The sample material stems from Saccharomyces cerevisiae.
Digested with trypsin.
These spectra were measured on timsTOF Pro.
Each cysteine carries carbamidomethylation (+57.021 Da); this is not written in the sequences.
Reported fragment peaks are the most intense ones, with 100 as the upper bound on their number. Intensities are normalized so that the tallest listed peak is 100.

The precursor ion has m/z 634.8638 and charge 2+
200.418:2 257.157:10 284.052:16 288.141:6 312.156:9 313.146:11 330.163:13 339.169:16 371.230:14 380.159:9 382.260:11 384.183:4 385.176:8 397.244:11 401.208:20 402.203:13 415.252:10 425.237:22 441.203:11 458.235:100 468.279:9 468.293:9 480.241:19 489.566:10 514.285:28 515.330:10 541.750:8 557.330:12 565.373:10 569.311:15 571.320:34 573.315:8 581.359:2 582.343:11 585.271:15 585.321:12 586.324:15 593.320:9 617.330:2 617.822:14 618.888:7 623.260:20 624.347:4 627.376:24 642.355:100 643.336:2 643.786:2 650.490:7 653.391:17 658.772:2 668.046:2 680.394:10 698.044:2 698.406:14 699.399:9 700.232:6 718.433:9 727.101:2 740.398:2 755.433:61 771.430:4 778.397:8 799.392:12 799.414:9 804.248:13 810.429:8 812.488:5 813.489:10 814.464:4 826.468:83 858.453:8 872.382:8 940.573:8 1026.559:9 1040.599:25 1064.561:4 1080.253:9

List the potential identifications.
LDTIALALGPER - very high

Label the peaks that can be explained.
401.208,y(3)
458.235,y(4)
571.320,y(5)
642.355,y(6)
755.433,y(7)
826.468,y(8)
1040.599,y(10)
330.163,b(3)
514.285,b(5)
627.376,b(6)
698.406,b(7)
384.183,y(3)-17
441.203,y(4)-17
624.347,y(6)-18
569.311,y(11)-18^2+
312.156,b(3)-18
425.237,b(4)-18
680.394,b(7)-18